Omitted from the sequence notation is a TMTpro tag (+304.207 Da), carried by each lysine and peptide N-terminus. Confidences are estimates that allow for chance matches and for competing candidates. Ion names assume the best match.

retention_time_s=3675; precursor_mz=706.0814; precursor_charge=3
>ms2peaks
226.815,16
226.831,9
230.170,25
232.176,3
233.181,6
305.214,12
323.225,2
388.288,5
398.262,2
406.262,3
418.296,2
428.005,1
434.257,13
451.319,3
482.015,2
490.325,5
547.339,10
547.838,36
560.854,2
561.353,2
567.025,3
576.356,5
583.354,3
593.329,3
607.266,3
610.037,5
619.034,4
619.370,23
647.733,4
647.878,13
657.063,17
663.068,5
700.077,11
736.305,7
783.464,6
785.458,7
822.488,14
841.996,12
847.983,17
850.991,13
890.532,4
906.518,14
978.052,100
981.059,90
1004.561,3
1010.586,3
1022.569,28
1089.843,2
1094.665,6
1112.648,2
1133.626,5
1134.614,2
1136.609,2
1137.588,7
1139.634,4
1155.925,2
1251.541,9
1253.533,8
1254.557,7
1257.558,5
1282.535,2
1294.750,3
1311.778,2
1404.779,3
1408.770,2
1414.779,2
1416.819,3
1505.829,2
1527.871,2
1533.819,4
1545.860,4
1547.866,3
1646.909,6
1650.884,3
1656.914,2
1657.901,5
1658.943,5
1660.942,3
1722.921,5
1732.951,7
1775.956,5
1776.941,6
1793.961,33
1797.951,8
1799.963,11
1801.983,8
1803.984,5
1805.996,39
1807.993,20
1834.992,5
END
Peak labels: 822.488 [y4]; 1022.569 [y6]; 1137.588 [y7]; 785.458 [y8 2+]; 841.996 [y9 2+]; 434.257 [b1]; 547.339 [b2]; 490.325 [b3 2+]; 1094.665 [b4]; 547.838 [b4 2+]; 583.354 [b5 2+]; 1294.750 [b6]; 647.878 [b6 2+]; 1004.561 [y6-H2O]; 406.262 [a1]; 700.077 [parent-H2O 3+]; 619.370 [int(KDA)]; 305.214 [tag ion]
Proposed sequence: ELKDAEKELE
Match confidence: 99%
Other possibilities: -
Modifications: only the fixed ones
Error: -1.0 ppm
Explained intensity: 25%
Protein: Competence protein ComL (comL, Q6MRG1)
Precursor neutral mass: 2115.222 Da

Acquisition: Organism: Bdellovibrio bacteriovorus HD100. Protein digestion was performed with trypsin. MS used: Orbitrap Fusion Lumos.